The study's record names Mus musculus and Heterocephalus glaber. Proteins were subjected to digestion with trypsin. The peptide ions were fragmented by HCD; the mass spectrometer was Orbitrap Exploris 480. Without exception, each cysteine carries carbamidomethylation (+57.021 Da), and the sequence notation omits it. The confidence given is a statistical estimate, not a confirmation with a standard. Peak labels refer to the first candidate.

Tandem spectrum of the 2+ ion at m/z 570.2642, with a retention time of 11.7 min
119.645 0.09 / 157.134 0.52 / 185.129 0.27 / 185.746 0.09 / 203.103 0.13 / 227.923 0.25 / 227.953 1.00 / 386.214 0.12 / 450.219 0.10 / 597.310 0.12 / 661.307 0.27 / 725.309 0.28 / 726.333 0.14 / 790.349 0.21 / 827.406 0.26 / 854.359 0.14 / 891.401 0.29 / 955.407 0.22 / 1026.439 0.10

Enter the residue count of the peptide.
Length: 9 residues.

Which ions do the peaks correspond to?
450.219 y3 +QM(+15.99)R
725.309 y5 +M(+15.99)Q
854.359 y6 +E
955.407 y7 +T
185.129 b2 +AL
157.134 a2

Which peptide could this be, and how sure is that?
ALTEM(+15.99)QQM(+15.99)R (0.99)

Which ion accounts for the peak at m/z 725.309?
The annotation at m/z 725.309 is y5, which stands for the last 5 residues (MQQMR), charge 1+.

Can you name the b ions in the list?
b2.